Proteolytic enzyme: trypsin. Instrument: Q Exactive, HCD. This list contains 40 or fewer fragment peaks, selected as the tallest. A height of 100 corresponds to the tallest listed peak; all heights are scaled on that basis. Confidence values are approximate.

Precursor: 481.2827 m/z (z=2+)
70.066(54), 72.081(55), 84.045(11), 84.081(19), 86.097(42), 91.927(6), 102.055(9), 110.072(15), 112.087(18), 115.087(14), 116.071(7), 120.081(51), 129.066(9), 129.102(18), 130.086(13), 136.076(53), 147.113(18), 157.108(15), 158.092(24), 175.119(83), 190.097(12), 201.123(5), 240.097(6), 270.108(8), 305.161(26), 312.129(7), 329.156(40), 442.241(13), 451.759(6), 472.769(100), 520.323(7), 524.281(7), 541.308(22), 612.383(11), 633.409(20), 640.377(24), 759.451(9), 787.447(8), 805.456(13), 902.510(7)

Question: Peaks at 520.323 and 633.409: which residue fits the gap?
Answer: Taking the difference yields 113.086, in agreement with leucine or isoleucine (L/I), residue mass 113.084.

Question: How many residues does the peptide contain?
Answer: Peptide length = 8 residues.

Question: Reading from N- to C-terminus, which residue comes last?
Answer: R (arginine).

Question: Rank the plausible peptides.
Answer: RGDIVVFR, 99%

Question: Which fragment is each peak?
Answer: 72.081 -> Imm-V, 86.097 -> Imm-L/I, 112.087 -> Imm-R-NH3, 120.081 -> Imm-F, 157.108 -> y(1)-H2O, 158.092 -> y(1)-NH3, 175.119 -> y(1), 305.161 -> y(2)-NH3, 312.129 -> b(3)-NH3, 329.156 -> b(3), 442.241 -> b(4), 472.769 -> parent-NH3²⁺, 520.323 -> y(4), 524.281 -> b(5)-NH3, 541.308 -> b(5), 612.383 -> a(6), 633.409 -> y(5), 640.377 -> b(6), 759.451 -> a(7), 787.447 -> b(7), 805.456 -> y(7)

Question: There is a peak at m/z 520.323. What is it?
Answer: m/z 520.323: y(4), the last 4 residues (VVFR), charge 1+.

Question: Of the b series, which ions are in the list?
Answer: b3, b4, b5, b6 and b7.

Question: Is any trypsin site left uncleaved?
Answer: 1 (after R1).